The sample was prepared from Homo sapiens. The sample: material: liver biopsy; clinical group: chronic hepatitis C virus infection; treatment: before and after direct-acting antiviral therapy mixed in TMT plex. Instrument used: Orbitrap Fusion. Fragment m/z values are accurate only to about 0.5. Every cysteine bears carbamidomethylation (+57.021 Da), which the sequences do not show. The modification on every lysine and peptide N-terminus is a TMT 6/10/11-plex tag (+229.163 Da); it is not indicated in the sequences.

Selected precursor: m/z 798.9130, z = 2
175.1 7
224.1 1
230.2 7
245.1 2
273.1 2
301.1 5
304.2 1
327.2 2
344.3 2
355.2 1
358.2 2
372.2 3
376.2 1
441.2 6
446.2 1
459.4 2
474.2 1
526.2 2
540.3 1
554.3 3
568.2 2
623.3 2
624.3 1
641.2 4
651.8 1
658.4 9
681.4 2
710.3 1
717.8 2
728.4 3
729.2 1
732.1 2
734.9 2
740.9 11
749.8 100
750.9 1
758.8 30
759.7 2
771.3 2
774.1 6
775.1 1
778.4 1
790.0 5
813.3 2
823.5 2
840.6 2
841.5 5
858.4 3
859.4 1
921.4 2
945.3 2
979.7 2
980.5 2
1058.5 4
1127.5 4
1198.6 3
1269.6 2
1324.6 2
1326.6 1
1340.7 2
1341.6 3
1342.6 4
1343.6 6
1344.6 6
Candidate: AAS[+79.9663]LSSIPSGIER (fair, 65%); or AASLS[+79.9663]SIPSGIER (speculative, 30%)
Peak annotations (first sequence):
ion	m/z
y1	175.1
b1	301.1
y2	304.2
a2	344.3
b2	372.2
b3-H3PO4	441.2
y4	474.2
b4-H3PO4	554.3
y6	658.4
b6-H3PO4	728.4
precursor-H3PO4(2+)	749.8
precursor-H2O(2+)	790.0
y8	858.4
y8+i	859.4
y9	945.3
y10	1058.5
y11-H3PO4	1127.5
y12-H3PO4	1198.6
b12-H3PO4	1324.6